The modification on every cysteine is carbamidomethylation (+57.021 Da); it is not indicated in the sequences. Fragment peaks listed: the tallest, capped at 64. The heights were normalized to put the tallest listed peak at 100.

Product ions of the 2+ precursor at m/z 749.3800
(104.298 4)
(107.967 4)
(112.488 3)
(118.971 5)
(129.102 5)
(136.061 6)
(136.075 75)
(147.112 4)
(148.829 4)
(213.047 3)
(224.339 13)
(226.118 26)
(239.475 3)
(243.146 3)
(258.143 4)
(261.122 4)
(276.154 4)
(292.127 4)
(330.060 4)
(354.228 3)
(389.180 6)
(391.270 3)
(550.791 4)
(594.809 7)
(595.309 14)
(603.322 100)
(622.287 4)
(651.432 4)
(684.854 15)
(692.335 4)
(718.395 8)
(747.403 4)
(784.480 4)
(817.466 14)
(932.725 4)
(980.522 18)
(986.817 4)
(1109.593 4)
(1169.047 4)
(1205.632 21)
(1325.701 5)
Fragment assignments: 603.322 is y(10)++; 136.075 is imm Y; 226.118 is PQ internal; 1205.632 is y(10); 980.522 is y(8); 684.854 is y(11)++; 817.466 is y(7); 595.309 is y(10)-NH3++ isotope; 718.395 is y(6); 594.809 is y(10)-NH3++; 389.180 is b(4); 129.102 is y(1)-H2O; 147.112 is y(1); 292.127 is b(3); 276.154 is y(2); 258.143 is y(2)-H2O; 261.122 is YP internal
Suggested sequence: AGYPQYVSEILEK with an M+1 precursor
Estimated confidence: good, 90%
Could also be: nothing close
Modifications: none | Monoisotopic mass: 1495.7559 Da | Share of listed intensity explained: 76% | Bond coverage: 8 of 12 | Precursor neutral mass: 1496.745 Da (M+1 peak)

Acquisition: organism=Homo sapiens. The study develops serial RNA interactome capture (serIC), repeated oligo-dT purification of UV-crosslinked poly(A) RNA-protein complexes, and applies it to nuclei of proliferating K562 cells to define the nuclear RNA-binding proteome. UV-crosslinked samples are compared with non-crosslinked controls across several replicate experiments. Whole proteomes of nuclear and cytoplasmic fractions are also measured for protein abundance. The protease used was trypsin. Fragmentation = HCD.